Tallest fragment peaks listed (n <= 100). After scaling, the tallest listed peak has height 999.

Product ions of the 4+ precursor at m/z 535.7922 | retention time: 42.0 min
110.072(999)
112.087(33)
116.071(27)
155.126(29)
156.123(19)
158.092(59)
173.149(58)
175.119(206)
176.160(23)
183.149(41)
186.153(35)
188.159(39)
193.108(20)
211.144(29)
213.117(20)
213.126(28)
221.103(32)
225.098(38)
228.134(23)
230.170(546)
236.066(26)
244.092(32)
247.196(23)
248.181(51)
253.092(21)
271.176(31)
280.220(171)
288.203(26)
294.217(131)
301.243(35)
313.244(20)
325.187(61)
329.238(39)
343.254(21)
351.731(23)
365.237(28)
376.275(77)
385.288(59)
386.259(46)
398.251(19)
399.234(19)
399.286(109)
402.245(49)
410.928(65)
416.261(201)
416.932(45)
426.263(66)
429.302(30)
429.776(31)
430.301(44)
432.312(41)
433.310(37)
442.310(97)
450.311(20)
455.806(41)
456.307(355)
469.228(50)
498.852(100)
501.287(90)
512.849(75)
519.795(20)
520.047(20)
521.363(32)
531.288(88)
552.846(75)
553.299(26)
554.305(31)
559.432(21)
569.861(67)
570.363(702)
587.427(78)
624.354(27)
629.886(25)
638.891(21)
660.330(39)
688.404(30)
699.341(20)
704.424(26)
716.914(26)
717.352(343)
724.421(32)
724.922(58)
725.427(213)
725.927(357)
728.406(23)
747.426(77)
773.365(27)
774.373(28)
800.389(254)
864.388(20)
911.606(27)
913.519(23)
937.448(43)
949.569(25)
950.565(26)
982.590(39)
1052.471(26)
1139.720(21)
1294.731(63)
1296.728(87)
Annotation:
y1 +R	175.119
y2 +L	288.203
y3 +Q	416.261
y4 +D	531.288
y5 +E	660.330
y6 +G	717.352
y7 +M[Oxidation]	864.388
b1 +[TMT6plex]-K[TMT6plex]	587.427
b1++	294.217
b3++ +PL	399.286
b4 +N	911.606
b4++	456.307
b5++ +I	512.849
b6 +D	1139.720
b6++	570.363
b7++ +H	638.891
b7+++	426.263
y1-NH3	158.092
y2-NH3	271.176
y3-H2O	398.251
y3-NH3	399.234
y6-H2O	699.341
y7-CH4SO	800.389
y8-CH4SO	937.448
y9-CH4SO	1052.471
b7-H2O++	629.886
a1	559.432
p-CH4SO++++	519.795
PL-CO internal	183.149
PL internal	211.144
DH-CO internal	225.098
LN internal	228.134
DQ internal	244.092
DH internal	253.092
PLN internal	325.187
PLNID internal	553.299
imm H	110.072
imm R-NH3	112.087
cleaved tag	230.170
p-CH4SO++++ M+1	520.047
Best hit: [TMT6plex]-K[TMT6plex]PLNIDHM[Oxidation]GEDQLR (prob. 99%)
Elemental formula: C86[13C]8H156N24[15N]2O28S | Monoisotopic mass: 2139.1512 Da | Error: -5.4 ppm | Cleavages seen: 12 of 13 | Source protein: Troponin T, slow skeletal muscle (TNNT1, A0A5F5PEL3) | Residues: 182-195 | Species: Equus caballus | Precursor neutral mass: 2139.140 Da | Order not shown by the fragments: P2-L3

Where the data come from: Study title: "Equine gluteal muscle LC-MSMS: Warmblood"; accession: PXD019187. The sample originates from Equus caballus. Sample details: strain: Warmblood; material: gluteus medius muscle; mixed groups: myofibrillar myopathy and control horses in one TMT10 set; extract: RIPA buffer protein extract, tryptic peptides. The digestion used trypsin. Acquisition was done on Q Exactive HF.